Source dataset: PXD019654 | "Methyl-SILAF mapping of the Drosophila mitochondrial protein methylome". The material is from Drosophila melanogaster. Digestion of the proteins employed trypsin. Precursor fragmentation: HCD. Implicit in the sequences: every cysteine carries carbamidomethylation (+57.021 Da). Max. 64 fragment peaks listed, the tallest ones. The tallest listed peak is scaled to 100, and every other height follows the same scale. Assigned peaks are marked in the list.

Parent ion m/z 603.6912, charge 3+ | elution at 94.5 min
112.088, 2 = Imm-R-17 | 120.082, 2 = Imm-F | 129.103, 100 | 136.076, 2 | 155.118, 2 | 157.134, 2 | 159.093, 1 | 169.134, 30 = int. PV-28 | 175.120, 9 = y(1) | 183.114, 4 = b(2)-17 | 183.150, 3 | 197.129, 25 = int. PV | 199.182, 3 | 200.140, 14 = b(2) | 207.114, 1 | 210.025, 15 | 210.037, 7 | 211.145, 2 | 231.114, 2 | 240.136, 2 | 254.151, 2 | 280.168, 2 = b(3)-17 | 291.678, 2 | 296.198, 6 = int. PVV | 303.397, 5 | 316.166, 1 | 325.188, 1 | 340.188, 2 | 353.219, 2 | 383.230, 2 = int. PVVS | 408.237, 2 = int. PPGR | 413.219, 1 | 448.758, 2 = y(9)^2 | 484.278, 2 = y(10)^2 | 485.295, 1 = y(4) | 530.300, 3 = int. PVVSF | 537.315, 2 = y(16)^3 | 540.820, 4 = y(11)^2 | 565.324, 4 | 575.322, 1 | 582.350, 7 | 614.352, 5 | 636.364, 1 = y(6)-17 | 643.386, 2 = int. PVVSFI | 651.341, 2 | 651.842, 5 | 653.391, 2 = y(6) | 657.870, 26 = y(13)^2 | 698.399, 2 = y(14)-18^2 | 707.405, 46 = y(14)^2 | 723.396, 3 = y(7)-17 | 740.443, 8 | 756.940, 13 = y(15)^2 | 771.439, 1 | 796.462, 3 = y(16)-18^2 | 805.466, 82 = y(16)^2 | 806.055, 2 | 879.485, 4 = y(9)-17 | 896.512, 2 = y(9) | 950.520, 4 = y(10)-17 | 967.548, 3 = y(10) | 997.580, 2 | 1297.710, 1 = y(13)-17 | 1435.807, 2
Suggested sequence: AKPVVSFIAGVSAPPGRR [near certain, 99%]
PTMs: none
Precursor mass error: +5.3 ppm
Matched intensity: 61%
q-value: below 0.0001
Measured neutral mass: 1808.052 Da
Order not shown by the fragments: A1-K2, S6-F7, G10-S12, A13-P14, P15-R17